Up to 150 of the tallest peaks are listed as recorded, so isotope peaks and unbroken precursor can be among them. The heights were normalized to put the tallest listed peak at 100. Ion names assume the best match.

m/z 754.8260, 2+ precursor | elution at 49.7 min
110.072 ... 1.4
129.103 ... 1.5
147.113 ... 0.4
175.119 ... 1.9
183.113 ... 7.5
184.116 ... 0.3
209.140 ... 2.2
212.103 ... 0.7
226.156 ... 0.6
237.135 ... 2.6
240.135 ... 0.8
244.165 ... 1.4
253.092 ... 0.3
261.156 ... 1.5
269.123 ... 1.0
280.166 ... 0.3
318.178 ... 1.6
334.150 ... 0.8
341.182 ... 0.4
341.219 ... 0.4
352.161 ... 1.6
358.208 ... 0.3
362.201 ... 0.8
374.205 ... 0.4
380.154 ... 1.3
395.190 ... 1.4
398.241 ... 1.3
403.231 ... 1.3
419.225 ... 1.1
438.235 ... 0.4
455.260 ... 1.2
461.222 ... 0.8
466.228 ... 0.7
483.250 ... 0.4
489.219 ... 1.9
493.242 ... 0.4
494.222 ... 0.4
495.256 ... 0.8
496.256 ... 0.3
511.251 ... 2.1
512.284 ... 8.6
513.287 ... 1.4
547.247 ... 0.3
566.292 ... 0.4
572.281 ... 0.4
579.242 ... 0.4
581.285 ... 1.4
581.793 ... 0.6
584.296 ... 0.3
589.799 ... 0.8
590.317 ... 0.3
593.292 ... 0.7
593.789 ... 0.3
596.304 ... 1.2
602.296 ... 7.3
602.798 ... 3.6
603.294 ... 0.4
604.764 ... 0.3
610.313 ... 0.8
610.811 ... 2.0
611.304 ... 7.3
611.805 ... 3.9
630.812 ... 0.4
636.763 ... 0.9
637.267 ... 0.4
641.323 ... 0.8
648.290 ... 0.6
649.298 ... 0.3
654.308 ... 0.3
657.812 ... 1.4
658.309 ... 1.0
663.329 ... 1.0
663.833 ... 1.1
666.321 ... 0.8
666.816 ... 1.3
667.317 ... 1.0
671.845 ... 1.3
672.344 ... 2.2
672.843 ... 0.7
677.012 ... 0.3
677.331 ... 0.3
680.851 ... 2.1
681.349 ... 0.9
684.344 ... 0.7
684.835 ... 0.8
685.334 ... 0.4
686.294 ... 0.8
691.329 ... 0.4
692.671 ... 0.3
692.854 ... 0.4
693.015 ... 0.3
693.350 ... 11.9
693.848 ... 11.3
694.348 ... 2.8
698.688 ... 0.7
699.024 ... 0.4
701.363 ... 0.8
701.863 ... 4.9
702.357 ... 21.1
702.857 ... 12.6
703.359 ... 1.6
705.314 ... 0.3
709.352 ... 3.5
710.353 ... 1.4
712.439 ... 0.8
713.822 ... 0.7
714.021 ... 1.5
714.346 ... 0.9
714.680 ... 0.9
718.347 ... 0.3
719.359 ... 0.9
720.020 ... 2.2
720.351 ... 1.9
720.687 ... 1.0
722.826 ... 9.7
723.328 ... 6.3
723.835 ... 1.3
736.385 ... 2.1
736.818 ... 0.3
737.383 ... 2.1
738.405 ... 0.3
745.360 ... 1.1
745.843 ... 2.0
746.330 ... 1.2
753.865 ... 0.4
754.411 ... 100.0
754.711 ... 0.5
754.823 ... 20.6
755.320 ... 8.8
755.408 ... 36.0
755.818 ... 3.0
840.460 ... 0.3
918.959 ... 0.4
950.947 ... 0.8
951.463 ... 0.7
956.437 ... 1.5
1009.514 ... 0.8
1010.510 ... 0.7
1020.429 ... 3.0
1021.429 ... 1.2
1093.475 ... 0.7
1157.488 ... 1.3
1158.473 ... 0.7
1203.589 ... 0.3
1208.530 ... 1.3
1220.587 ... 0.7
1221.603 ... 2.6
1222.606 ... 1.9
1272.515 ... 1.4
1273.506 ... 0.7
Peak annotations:
110.072 → H immonium
175.119 → y1
209.140 → a2
237.135 → b2
334.150 → b3-H2O
352.161 → b3
403.231 → y3
461.222 → a4
489.219 → b4
547.247 → y9-CH4SO^2
579.242 → y9^2
604.764 → y10-CH4SO^2
636.763 → y10^2
637.267 → y10^2 13C
686.294 → y11^2
722.826 → p-CH4SO^2
723.328 → p-CH4SO^2 13C
723.835 → p-CH4SO^2 13C2
754.823 → p^2
755.320 → p^2 13C
755.818 → p^2 13C2
956.437 → y8-CH4SO
1020.429 → y8
1021.429 → y8 13C
1157.488 → y9
1272.515 → y10
Putative peptide: HVDHPEEM[Oxidation]DVER, strong, 90%
Elemental formula: C61H93N19O24S; Calculated mass: 1507.6362 Da; Precursor error: +0.9 ppm; Matched intensity: 18%; Backbone bonds with an ion: 6 of 11; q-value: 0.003; Stretches of unproven order: P5-D9, V10-E11

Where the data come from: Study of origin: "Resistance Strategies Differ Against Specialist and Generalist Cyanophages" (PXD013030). Sample conditions: organism: Synechococcus; treatment: cyanophage infection. The proteins had been digested by trypsin. Spectra from Q Exactive, fragmentation method HCD.